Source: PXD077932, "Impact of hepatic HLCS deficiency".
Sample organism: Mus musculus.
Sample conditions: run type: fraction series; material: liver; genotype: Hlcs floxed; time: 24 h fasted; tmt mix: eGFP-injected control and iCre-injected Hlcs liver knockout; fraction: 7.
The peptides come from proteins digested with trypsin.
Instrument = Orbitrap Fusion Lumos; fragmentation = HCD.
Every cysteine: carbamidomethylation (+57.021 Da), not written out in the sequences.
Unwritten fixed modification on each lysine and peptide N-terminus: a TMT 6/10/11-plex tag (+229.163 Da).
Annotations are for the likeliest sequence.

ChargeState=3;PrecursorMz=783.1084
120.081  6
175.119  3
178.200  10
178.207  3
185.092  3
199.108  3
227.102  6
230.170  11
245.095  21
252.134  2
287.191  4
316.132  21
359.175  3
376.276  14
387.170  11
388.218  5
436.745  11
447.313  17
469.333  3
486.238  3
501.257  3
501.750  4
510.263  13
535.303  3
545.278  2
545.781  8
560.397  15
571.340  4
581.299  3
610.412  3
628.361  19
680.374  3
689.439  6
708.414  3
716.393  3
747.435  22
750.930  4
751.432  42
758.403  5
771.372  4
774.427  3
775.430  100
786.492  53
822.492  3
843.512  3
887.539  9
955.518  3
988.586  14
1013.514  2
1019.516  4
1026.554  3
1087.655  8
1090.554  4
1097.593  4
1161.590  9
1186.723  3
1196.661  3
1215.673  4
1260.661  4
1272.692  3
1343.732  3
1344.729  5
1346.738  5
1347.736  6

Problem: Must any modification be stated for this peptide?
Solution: Yes, list oxidation on M8.

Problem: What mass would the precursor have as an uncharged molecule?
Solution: In daltons, 2346.303, from (m/z − 1.00728) × 3.

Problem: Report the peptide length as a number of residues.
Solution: Residue count: 19.

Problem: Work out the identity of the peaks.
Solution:
b6: 775.430
y5: 786.492
a6: 747.435
internal PM[+15.9949]: 245.095
internal PM[+15.9949]A: 316.132
b5: 628.361
y2: 447.313
y3: 560.397
y7: 988.586
y1: 376.276
intact tag: 230.170
internal PM[+15.9949]AA: 387.170
y6: 887.539
b10: 1161.590
y8: 1087.655
internal PE: 227.102
immonium F: 120.081
y4: 689.439
b6-NH3: 758.403
b4: 571.340
b1: 287.191
b8: 1019.516
b10-CH4SO: 1097.593
b11: 1260.661
b9: 1090.554
b11-CH4SO: 1196.661
y9: 1186.723
b8-CH4SO: 955.518
b9-CH4SO: 1026.554
internal TP: 199.108
internal PM[+15.9949]AAV: 486.238

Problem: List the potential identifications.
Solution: {"GIGNGFPM[+15.9949]AAVVTTPEIAK": "99%"}

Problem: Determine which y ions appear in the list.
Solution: y1, y2, y3, y4, y5, y6, y7, y8 and y9.

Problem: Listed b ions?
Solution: b1, b4, b5, b6, b8, b9, b10 and b11.